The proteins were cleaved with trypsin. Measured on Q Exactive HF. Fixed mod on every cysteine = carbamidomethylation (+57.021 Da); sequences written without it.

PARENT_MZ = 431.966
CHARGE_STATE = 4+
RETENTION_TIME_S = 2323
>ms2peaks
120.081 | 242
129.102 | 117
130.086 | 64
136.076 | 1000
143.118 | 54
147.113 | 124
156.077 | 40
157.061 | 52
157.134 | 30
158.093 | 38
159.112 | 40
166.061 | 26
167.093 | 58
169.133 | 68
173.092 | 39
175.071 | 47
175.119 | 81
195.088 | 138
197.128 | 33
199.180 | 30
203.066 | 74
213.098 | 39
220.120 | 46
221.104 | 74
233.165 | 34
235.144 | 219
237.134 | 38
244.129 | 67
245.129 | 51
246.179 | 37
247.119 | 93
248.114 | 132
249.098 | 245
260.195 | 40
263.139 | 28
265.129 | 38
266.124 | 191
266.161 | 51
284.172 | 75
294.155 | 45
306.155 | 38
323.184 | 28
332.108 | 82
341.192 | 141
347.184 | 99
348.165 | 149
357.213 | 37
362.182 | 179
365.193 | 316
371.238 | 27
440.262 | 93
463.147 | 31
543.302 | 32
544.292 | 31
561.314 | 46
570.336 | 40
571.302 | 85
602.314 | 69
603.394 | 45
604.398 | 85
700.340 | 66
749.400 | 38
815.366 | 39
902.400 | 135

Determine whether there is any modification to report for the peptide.
No modification to report.

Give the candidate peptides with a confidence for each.
QHVPVYVSDEMVGHK
Assignment confidence: secure

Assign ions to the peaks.
147.113 y1; 284.172 y2; 341.192 y3; 440.262 y4; 571.302 y5; 700.340 y6; 815.366 y7; 902.400 y8; 266.124 b2; 365.193 b3; 561.314 b5; 129.102 y1-18; 130.086 y1-17; 266.161 y2-18; 323.184 y3-18; 248.114 b2-18; 249.098 b2-17; 347.184 b3-18; 348.165 b3-17; 543.302 b5-18; 544.292 b5-17; 167.093 internal-GH-28; 169.133 internal-VP-28; 175.071 internal-SD-28; 195.088 internal-GH; 197.128 internal-VP; 203.066 internal-SD; 235.144 internal-VY-28; 237.134 internal-HV; 263.139 internal-VY; 294.155 internal-VGH; 332.108 internal-SDE; 463.147 internal-SDEM; 136.076 Y immonium